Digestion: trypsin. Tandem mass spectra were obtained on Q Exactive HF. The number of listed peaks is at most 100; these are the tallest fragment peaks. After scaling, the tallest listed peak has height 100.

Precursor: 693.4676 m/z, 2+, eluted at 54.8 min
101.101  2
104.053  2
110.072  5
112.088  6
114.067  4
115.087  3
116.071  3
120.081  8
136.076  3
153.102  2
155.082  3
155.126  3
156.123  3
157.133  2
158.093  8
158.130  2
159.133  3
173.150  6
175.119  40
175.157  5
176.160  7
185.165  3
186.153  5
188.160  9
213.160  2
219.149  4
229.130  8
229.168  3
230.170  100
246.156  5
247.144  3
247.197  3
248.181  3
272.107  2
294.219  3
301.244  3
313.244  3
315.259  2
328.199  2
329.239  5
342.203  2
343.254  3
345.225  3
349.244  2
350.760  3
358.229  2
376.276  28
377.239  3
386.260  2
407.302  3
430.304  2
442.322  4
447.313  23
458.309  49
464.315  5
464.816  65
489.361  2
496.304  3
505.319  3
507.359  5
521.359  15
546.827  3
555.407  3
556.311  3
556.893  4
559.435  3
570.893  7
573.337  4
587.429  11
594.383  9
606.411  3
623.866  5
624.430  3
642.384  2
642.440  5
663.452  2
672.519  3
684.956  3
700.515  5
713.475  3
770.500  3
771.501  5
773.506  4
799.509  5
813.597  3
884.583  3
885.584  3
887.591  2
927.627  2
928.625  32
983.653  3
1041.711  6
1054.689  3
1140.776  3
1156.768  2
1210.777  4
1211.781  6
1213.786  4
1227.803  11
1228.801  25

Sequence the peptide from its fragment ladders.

Precursor m/z = 693.4676, charge = 2+, neutral mass = 1384.921 Da.

y series, read from the C-terminus, beginning at water plus a proton (19.018):
y1 175.119: +156.101 = R
y2 246.156: +71.037 = A
y3 345.225: +99.069 = V
y4 458.309: +113.084 = L/I
y5 573.337: +115.028 = D
y7 799.509: +226.172 = maybe L/I + L/I
Last y -> MH+ (whole peptide): 586.42 = K(+229.16) with the terminal +229.16

The b series is read from the N-terminus and starts from a proton (1.007):
b1 587.429: +586.422 = K(+229.16) with the terminal +229.16
b2 700.515: +113.086 = L/I
b3 813.597: +113.082 = L/I
b4 928.625: +115.028 = D
b5 1041.711: +113.086 = L/I
b6 1140.776: +99.065 = V
What is left from the last b ion to MH+ less water: 227.14 = a gap, perhaps A + R, or L/I + N, or Q + V

Result: (tmt)-K(tmt)LLDIVAR, 1384.917 Da (calculated). The steps do not tell L from I, so the letters chosen there are not shown by the ladders.

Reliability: firm, 99%
Interpreted peaks:
- 230.170: tag ion
- 464.816: b4^2+
- 458.309: y4
- 175.119: y1
- 928.625: b4
- 521.359: b5^2+
- 587.429: b1
- 158.093: y1-17
- 229.130: y2-17
- 570.893: b6^2+
- 1041.711: b5
- 112.088: Imm-R-17
- 700.515: b2
- 246.156: y2
- 799.509: y7
- 573.337: y5
- 606.411: b7^2+
- 1140.776: b6
- 684.956: precursor-17^2+
- 345.225: y3
- 559.435: a1
- 813.597: b3
- 672.519: a2
- 556.311: y5-17
- 342.203: int. LLD
- 328.199: y3-17